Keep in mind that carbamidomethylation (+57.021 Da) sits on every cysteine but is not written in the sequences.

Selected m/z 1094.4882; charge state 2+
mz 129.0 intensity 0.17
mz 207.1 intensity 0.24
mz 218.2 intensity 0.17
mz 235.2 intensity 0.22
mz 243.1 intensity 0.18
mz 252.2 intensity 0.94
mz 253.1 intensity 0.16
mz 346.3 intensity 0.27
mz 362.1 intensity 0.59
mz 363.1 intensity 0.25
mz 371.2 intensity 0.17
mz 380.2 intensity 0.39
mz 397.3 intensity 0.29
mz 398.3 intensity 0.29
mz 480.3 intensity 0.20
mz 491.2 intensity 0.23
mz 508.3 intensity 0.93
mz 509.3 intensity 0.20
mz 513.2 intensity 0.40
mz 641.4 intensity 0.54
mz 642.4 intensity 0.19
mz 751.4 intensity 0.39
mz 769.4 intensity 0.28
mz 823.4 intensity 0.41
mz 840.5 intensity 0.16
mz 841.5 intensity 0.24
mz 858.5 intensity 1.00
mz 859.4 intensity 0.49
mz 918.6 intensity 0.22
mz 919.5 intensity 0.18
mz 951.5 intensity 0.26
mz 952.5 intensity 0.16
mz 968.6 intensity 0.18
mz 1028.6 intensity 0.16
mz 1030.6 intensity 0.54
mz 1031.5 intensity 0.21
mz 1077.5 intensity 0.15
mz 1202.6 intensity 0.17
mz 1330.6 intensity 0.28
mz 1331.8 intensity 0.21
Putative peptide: HNQQPTETEHQPGNEDKQA
P(correct): 90%
Other contenders: none in contention
Mods: none; Elemental formula: C88H134N30O36; Cleavages seen: 7 of 18; Protein's organism: Escherichia coli; Precursor neutral mass: 2186.962 Da; Order taken from the database: H1-N2, P5-H10, P12-D16, Q18-A19
Marked peaks:
mz 129.0 intensity 0.17 (?)
mz 207.1 intensity 0.24 (?)
mz 218.2 intensity 0.17 (y2)
mz 235.2 intensity 0.22 (b2-NH3)
mz 243.1 intensity 0.18 (?)
mz 252.2 intensity 0.94 (b2)
mz 253.1 intensity 0.16 (?)
mz 346.3 intensity 0.27 (y3)
mz 362.1 intensity 0.59 (b3-H2O)
mz 363.1 intensity 0.25 (?)
mz 371.2 intensity 0.17 (?)
mz 380.2 intensity 0.39 (b3)
mz 397.3 intensity 0.29 (?)
mz 398.3 intensity 0.29 (?)
mz 480.3 intensity 0.20 (a4)
mz 491.2 intensity 0.23 (b4-NH3)
mz 508.3 intensity 0.93 (b4)
mz 509.3 intensity 0.20 (b4 iso1)
mz 513.2 intensity 0.40 (?)
mz 641.4 intensity 0.54 (?)
mz 642.4 intensity 0.19 (?)
mz 751.4 intensity 0.39 (?)
mz 769.4 intensity 0.28 (?)
mz 823.4 intensity 0.41 (?)
mz 840.5 intensity 0.16 (y8-H2O)
mz 841.5 intensity 0.24 (?)
mz 858.5 intensity 1.00 (y8)
mz 859.4 intensity 0.49 (y8 iso1)
mz 918.6 intensity 0.22 (b8-H2O)
mz 919.5 intensity 0.18 (?)
mz 951.5 intensity 0.26 (?)
mz 952.5 intensity 0.16 (?)
mz 968.6 intensity 0.18 (?)
mz 1028.6 intensity 0.16 (?)
mz 1030.6 intensity 0.54 (?)
mz 1031.5 intensity 0.21 (?)
mz 1077.5 intensity 0.15 (?)
mz 1202.6 intensity 0.17 (b10)
mz 1330.6 intensity 0.28 (b11)
mz 1331.8 intensity 0.21 (b11 iso1)

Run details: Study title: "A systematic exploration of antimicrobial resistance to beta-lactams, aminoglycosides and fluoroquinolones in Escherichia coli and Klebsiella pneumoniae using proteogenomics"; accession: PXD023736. Derived from Escherichia coli. Recorded for this sample: material: cell pellet; medium: Mueller-Hinton II broth; time: overnight culture. Proteolysis was carried out with trypsin. Tandem mass spectra were obtained on Orbitrap Fusion Lumos by means of HCD fragmentation. Fragments were measured at unit resolution, so match them within 0.5 m/z.